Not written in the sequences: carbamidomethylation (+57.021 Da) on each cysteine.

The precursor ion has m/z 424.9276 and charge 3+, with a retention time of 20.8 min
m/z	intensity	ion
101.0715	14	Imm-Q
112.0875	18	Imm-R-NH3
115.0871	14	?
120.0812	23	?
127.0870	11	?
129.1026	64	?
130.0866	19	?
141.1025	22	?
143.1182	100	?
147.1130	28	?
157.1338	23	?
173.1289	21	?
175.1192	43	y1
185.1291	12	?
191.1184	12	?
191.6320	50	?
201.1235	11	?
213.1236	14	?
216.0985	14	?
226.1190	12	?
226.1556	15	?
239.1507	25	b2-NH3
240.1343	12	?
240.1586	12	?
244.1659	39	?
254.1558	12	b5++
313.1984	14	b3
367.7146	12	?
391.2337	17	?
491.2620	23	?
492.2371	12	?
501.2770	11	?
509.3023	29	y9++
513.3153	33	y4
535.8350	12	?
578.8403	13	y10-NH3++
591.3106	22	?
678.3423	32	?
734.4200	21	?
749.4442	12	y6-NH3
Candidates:
1. VRGPPPRPQLR: secure
Mods: none
Theoretical neutral mass: 1271.7575 Da
Precursor mass error: +2.7 ppm
From protein: Alpha-1-B glycoprotein (A1BG, F6VJR6)
Residues: 406-416
Order taken from the database: V1-R2, P6-R7, P8-L10

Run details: Derived from Equus caballus. Sample conditions: material: synovial fluid; extract: native (no depletion). The proteins were cleaved with trypsin. MS used: Q Exactive.